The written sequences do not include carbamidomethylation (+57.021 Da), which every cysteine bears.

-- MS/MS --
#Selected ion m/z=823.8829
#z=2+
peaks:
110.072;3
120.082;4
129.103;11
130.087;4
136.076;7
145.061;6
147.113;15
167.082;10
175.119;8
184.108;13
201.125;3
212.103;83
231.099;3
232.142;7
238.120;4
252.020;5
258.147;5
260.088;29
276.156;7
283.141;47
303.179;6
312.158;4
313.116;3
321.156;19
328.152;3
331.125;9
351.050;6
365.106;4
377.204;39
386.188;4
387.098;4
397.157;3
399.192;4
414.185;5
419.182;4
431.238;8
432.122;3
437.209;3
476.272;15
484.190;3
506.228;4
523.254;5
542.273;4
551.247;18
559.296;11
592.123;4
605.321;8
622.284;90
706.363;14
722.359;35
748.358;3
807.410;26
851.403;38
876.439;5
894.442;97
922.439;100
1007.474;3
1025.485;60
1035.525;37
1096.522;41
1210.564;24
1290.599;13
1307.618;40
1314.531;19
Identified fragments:
147.113: y(1) +K
276.156: y(2) +E
377.204: y(3) +T
476.272: y(4) +V
605.321: y(5) +E
706.363: y(6) +T
807.410: y(7) +T
894.442: y(8) +S
1025.485: y(9) +M
1096.522: y(10) +A
1210.564: y(11) +N
1307.618: y(12) +P
437.209: b(4)
551.247: b(5) +N
622.284: b(6) +A
129.103: y(1)-H2O
130.087: y(1)-NH3
258.147: y(2)-H2O
876.439: y(8)-H2O
1007.474: y(9)-H2O
1290.599: y(12)-NH3
312.158: a(3)
523.254: a(5)
184.108: internal-PN-CO
201.125: internal-VT
212.103: internal-PN
231.099: internal-TE
283.141: internal-PNA
Rank 1: [-17.0265]-QDLPNAMSTTEVTEK (confidence 0.99)
Modifications: cyclisation to pyroglutamate on the N-terminus | Chemical formula: C68H111N17O28S | Calculated monoisotopic mass: 1645.7505 Da | Mass error: +0.4 ppm | Explained intensity: 62% | Bond coverage: 12 of 14 | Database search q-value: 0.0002 | Measured neutral mass: 1645.751 Da | Stretches of unproven order: Q1-L3

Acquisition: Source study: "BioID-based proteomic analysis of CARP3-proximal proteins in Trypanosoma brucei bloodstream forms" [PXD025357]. Species of origin: Trypanosoma brucei. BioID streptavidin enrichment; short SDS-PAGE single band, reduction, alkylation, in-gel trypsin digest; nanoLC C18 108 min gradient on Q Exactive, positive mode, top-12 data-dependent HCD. Sample conditions: material: cells; time: bloodstream form. Proteolysis was carried out with trypsin. Recorded on Q Exactive. Fragment m/z values are singly charged equivalents where a charge could be assigned, and as recorded otherwise.